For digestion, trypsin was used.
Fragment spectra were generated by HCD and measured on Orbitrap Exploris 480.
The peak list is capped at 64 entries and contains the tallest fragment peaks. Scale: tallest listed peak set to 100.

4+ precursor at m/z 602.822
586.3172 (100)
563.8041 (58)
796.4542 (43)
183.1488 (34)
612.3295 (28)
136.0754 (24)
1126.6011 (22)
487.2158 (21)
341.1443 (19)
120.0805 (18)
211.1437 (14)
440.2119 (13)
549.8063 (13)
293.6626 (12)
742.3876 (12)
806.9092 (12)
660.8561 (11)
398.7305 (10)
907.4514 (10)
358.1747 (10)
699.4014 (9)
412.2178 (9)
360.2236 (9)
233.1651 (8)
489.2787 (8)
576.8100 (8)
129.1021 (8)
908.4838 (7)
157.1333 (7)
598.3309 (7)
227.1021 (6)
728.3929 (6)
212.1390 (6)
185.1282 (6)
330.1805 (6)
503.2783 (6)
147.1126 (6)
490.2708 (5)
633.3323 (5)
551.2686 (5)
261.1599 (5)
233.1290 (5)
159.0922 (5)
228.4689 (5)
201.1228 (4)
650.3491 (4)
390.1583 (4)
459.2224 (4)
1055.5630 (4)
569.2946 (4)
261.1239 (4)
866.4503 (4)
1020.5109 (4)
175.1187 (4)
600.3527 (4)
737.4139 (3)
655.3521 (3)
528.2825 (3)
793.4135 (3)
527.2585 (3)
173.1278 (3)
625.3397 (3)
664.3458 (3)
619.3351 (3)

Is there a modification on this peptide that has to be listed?
None.

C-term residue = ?
Lysine, i.e. K.

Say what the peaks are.
147.1126 (y1+ +K); 360.2236 (y3+ +NV); 586.3172 (y5+ +PE); 293.6626 (y5++); 699.4014 (y6+ +L); 796.4542 (y7+ +P); 398.7305 (y7++); 261.1599 (b2+ +FL); 527.2585 (b4+ +EH); 655.3521 (b5+ +K); 1055.5630 (b9+); 528.2825 (b9++); 1126.6011 (b10+ +A); 563.8041 (b10++); 612.3295 (b11++ +P); 660.8561 (b12++ +P); 742.3876 (b13++ +Y); 806.9092 (b14++ +E); 129.1021 (y1-H2O+); 569.2946 (y5-NH3+); 233.1651 (a2+); 183.1488 (PL-CO internal); 211.1437 (PL internal); 227.1021 (EP internal); 233.1290 (PY-CO internal); 261.1239 (PY internal); 341.1443 (PEN internal); 358.1747 (PPY internal); 440.2119 (PENV internal); 487.2158 (PPYE internal); 650.3491 (PLPENV internal); 120.0805 (immonium F); 136.0754 (immonium Y)

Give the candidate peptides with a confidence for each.
1. FLEHKGPVFAPPYEPLPENVK, probability 0.99

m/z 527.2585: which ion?
It is b4+ at m/z 527.2585: the first 4 residues (FLEH), charge 1+.

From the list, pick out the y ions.
y1, y3, y5, y6 and y7.

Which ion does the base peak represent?
Assignment for m/z 586.3172: y5+, i.e. the last 5 residues (PENVK), charge 1+.